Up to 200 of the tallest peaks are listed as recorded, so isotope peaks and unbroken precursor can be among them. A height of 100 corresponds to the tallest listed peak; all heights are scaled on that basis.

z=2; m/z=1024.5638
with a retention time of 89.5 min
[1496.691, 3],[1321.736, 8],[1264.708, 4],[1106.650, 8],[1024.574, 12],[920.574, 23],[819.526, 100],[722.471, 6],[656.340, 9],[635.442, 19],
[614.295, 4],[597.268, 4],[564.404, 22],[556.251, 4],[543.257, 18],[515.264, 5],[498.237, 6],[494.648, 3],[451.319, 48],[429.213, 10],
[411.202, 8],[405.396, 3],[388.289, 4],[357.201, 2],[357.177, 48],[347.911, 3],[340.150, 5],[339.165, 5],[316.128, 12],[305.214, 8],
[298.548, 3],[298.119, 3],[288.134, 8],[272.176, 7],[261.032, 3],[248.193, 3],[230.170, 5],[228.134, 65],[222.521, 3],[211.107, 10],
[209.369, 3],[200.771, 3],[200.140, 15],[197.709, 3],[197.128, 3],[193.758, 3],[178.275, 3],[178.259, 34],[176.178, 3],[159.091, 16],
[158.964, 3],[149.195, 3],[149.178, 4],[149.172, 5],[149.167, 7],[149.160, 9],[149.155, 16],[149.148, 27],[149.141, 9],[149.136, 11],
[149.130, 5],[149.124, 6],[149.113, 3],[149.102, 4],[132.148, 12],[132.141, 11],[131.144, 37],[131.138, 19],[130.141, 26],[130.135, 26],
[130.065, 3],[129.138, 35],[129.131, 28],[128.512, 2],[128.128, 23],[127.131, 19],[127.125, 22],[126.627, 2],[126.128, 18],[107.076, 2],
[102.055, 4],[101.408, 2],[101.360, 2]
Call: NLEWIAGGTWTPSALK(tmtpro)
Estimated confidence: confident, 99%
Molecular formula: C89[13C]7H147N21[15N]2O26
Precursor mass error: +3.3 ppm
Bonds covered: 12 of 15
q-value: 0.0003
Observed mass: 2047.113 Da
Order taken from the database: N1-L2, G7-T9
Ion assignments: [(819.526, "y5"), (228.134, "b2"), (451.319, "y1"), (357.177, "b3"), (131.144, "tag reporter"), (129.138, "tag reporter"), (129.131, "tag reporter"), (130.141, "tag reporter"), (130.135, "tag reporter"), (920.574, "y6"), (128.128, "tag reporter"), (127.125, "tag reporter"), (564.404, "y2"), (635.442, "y3"), (127.131, "tag reporter"), (131.138, "tag reporter"), (543.257, "b4"), (126.128, "tag reporter"), (159.091, "imm. W"), (200.140, "a2"), (316.128, "int(EW)"), (132.148, "tag reporter"), (132.141, "tag reporter"), (429.213, "int(LEW)"), (211.107, "b2-NH3"), (656.340, "b5"), (288.134, "int(TW)"), (1321.736, "y10"), (1106.650, "y7"), (305.214, "whole tag"), (411.202, "int(LEW-H2O)"), (722.471, "y4"), (339.165, "b3-H2O"), (340.150, "b3-NH3"), (515.264, "a4"), (102.055, "imm. E"), (298.119, "int(EW-H2O)")]

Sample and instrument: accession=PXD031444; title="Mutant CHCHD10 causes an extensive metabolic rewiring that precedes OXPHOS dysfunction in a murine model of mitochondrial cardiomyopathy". The sample analysed here came from Mus musculus. Conditions of this sample: material: heart. Proteins were digested with trypsin. Spectra were recorded on Orbitrap Fusion Lumos using HCD fragmentation.